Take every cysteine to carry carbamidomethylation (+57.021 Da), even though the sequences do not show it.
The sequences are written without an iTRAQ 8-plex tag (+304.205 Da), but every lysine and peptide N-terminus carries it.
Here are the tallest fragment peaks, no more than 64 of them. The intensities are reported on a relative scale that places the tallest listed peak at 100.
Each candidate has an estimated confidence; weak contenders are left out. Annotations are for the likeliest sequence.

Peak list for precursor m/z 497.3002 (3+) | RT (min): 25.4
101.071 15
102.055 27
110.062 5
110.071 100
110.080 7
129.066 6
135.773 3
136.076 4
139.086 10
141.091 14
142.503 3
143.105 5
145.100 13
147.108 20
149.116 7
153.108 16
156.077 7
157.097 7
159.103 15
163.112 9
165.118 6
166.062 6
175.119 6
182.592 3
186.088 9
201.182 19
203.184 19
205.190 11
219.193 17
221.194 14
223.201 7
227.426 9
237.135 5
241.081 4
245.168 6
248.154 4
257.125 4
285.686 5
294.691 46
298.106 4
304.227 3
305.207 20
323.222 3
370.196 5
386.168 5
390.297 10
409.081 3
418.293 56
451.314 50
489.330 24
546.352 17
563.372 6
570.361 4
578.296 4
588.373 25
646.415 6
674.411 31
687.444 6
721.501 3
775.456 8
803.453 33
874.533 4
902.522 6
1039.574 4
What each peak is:
mz,ion
451.314,y1 +K
588.373,y2 +H
294.691,y2(2+)
687.444,y3 +V
418.293,b1 +I
489.330,b2 +A
546.352,b3 +G
674.411,b4 +Q
803.453,b5 +E
902.522,b6 +V
1039.574,b7 +H
570.361,y2-H2O
390.297,a1
646.415,a4
775.456,a5
129.066,int AG
186.088,int GQ
237.135,int VH
257.125,int AGQ
101.071,imm(Q)
102.055,imm(E)
110.071,imm(H)
Top hit: IAGQEVHK
Conf.: almost certain
Modified residues: only the fixed ones
Precursor error: -5.8 ppm
Cleavages seen: 7 of 7

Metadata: The sample was taken from Capra hircus. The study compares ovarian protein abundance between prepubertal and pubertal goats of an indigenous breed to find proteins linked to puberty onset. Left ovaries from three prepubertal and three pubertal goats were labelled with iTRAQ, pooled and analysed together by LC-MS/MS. Sample details: strain: Anhui white goat; material: ovary; itraq mix: prepubertal and pubertal ovaries. Proteolysis: trypsin. Mass spectrometer used: Q Exactive HF.